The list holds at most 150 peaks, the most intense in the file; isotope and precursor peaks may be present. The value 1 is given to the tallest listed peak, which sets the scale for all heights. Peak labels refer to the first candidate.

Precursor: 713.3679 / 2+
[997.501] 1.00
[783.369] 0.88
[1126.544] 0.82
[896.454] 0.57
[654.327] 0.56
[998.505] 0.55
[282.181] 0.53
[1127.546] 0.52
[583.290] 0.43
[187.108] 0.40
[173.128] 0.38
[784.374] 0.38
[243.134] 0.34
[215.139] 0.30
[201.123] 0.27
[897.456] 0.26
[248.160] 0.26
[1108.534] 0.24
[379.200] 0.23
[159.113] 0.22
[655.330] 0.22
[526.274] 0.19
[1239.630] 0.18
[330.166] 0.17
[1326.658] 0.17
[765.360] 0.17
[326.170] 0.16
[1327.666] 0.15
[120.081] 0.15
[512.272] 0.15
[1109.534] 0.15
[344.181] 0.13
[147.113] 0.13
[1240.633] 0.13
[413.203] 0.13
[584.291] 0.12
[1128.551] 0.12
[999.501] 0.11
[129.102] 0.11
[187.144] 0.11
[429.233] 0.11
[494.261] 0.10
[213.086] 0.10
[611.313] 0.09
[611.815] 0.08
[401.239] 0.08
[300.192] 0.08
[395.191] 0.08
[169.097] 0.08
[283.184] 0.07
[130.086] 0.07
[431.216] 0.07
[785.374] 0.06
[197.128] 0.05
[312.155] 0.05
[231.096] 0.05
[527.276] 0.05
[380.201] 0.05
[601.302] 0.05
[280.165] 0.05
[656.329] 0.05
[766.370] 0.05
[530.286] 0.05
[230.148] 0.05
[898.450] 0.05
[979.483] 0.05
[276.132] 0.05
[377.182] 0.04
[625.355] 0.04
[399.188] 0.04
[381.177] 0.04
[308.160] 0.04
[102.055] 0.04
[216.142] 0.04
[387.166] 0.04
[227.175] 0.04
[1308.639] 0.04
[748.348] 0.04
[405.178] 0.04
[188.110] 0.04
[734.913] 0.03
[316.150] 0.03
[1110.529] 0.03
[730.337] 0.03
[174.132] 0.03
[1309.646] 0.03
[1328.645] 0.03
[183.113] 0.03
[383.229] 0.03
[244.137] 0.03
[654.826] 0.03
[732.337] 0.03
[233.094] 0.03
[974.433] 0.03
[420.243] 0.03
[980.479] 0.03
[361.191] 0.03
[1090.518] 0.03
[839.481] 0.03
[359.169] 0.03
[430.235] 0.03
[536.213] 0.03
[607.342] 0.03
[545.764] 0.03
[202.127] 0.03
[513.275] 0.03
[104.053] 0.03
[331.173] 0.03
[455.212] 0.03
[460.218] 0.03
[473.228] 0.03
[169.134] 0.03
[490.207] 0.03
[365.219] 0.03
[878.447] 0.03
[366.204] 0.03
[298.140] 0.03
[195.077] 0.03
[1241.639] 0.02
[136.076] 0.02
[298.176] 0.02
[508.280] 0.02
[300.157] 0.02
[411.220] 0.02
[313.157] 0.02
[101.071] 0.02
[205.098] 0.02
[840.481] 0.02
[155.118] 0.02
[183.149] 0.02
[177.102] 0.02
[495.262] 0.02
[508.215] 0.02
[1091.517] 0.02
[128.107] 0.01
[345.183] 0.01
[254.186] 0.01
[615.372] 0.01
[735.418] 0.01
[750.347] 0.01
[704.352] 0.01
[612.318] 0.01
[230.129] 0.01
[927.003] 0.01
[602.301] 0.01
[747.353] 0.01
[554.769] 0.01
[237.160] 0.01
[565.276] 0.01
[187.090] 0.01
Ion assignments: 147.113: y1, 248.160: y2, 379.200: y3, 526.274: y4, 583.290: y5, 654.327: y6, 783.369: y7, 896.454: y8, 997.501: y9, 1126.544: y10, 1239.630: y11, 1326.658: y12, 187.108: b2, 300.192: b3, 429.233: b4, 530.286: b5, 129.102: y1-H2O, 130.086: y1-NH3, 230.148: y2-H2O, 361.191: y3-H2O, 565.276: y5-H2O, 765.360: y7-H2O, 878.447: y8-H2O, 979.483: y9-H2O, 1108.534: y10-H2O, 554.769: y10-H2O++, 611.313: y11-H2O++, 1308.639: y12-H2O, 169.097: b2-H2O, 282.181: b3-H2O, 411.220: b4-H2O, 512.272: b5-H2O, 625.355: b6-H2O, 159.113: a2, 401.239: a4, 173.128: int. SI-CO, 177.102: int. GF-CO, 183.113: int. SI-H2O, 187.144: int. TI-CO, 197.128: int. TI-H2O, 201.123: int. SI, 205.098: int. GF, 213.086: int. ET-H2O, 215.139: int. TI, 231.096: int. ET, 233.094: int. MT, 243.134: int. IE, 276.132: int. AGF, 312.155: int. SIE-H2O, 326.170: int. IET-H2O, 330.166: int. SIE, 344.181: int. IET, 405.178: int. EAGF, 431.216: int. SIET, 102.055: Imm-E, 104.053: Imm-M, 120.081: Imm-F, 174.132: int. SI-CO isotope, 188.110: b2 isotope, 202.127: int. SI isotope, 216.142: int. TI isotope, 244.137: int. IE isotope, 283.184: b3-H2O isotope, 313.157: int. SIE-H2O isotope, 345.183: int. IET isotope, 380.201: y3 isotope, 430.235: b4 isotope, 513.275: b5-H2O isotope, 527.276: y4 isotope, 584.291: y5 isotope, 611.815: y11-H2O++ isotope, 612.318: y11-H2O++ 2nd isotope, 655.330: y6 isotope, 656.329: y6 2nd isotope, 766.370: y7-H2O isotope, 784.374: y7 isotope, 785.374: y7 2nd isotope, 897.456: y8 isotope, 980.479: y9-H2O isotope, 998.505: y9 isotope, 999.501: y9 2nd isotope, 1109.534: y10-H2O isotope, 1110.529: y10-H2O 2nd isotope, 1127.546: y10 isotope, 1128.551: y10 2nd isotope, 1240.633: y11 isotope, 1241.639: y11 2nd isotope, 1309.646: y12-H2O isotope, 1327.666: y12 isotope
Proposed sequence: VSIETIEAGFMTK (near certain)
Modifications: none
Calculated monoisotopic mass: 1424.7221 Da
Precursor mass error: -0.6 ppm
Intensity explained: 89%

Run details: This sample is of Homo sapiens origin. Sample details: method: Q Exactive, LC-MS/MS. The peptide ions were fragmented by HCD.